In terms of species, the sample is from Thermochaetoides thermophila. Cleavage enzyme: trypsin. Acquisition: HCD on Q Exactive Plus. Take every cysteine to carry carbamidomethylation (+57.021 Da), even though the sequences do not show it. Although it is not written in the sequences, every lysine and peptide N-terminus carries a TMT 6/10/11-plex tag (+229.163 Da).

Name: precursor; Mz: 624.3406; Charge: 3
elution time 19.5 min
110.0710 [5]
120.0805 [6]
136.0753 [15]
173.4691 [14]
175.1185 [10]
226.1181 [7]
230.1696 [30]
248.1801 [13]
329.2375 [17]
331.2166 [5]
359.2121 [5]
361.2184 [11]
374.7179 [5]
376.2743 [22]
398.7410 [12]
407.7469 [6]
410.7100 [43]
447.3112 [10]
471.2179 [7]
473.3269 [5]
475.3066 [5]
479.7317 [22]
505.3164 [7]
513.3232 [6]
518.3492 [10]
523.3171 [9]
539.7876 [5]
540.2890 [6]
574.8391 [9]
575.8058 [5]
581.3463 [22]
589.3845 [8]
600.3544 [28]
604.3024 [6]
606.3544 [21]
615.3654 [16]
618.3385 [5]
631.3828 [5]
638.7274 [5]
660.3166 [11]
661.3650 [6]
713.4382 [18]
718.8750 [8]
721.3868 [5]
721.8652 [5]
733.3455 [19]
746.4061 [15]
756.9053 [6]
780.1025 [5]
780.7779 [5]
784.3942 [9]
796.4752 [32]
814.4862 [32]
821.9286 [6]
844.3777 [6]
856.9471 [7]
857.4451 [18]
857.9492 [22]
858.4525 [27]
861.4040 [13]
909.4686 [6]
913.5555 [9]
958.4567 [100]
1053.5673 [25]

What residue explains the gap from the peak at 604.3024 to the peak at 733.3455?
Difference 129.0431, in line with glutamate (E) (residue mass 129.0426).

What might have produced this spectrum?
VPSSLTVPQEQDSVR (secure, 99%)

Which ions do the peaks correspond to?
175.1185 is y1; 230.1696 is whole tag; 329.2375 is b1; 361.2184 is y3; 471.2179 is y8-NH3++; 479.7317 is y8++; 513.3232 is b3; 600.3544 is b4; 604.3024 is y5; 618.3385 is parent-H2O+++; 713.4382 is b5; 733.3455 is y6; 796.4752 is b6-H2O; 814.4862 is b6; 844.3777 is y7-NH3; 861.4040 is y7; 913.5555 is b7; 958.4567 is y8

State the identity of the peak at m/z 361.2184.
The ion y3 gives the peak at m/z 361.2184; it corresponds to the last 3 residues (SVR), charge 1+.

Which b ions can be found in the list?
b1, b3, b4, b5, b6 and b7.